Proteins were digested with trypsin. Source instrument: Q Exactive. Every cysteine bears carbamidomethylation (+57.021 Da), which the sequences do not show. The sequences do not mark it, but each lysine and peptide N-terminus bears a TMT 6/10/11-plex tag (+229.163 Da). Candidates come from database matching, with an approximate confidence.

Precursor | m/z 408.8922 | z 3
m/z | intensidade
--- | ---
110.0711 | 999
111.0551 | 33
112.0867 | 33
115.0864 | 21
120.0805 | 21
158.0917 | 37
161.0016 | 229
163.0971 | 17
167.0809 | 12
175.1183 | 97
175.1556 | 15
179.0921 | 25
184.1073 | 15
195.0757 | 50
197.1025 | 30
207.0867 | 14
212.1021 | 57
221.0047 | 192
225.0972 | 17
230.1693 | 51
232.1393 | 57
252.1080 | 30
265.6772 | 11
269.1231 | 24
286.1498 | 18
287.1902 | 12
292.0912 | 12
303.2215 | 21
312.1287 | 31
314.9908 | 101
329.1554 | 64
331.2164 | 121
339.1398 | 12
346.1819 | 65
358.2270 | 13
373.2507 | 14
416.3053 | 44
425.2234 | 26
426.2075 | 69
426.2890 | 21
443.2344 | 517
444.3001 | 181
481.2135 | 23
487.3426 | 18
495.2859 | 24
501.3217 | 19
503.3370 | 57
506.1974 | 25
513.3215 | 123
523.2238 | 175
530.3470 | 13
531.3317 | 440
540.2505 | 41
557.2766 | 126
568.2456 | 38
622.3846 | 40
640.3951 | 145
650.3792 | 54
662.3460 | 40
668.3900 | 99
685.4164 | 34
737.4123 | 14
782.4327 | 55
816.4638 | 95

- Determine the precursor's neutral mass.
  1223.655 Da = 3 × (m/z − 1.00728).

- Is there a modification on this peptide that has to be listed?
  Modifications to report: none.

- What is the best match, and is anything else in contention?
  TISHNPNGR
How sure: 0.99

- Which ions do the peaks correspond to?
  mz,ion
110.07,immonium H
112.09,immonium R-NH3
158.09,y1-NH3
175.12,y1
184.11,internal NP-CO
197.10,internal SH-CO
207.09,internal SH-H2O
212.10,internal NP
225.10,internal SH
230.17,intact tag
232.14,y2
252.11,internal HN
269.12,internal PNG
303.22,a1
329.16,y3-NH3
331.22,b1
339.14,internal SHN
346.18,y3
416.31,a2
425.22,y4-H2O
426.21,y4-NH3
426.29,b2-H2O
443.23,y4
444.30,b2
503.34,a3
513.32,b3-H2O
531.33,b3
540.25,y5-NH3
557.28,y5
640.40,a4
650.38,b4-H2O
668.39,b4
782.43,b5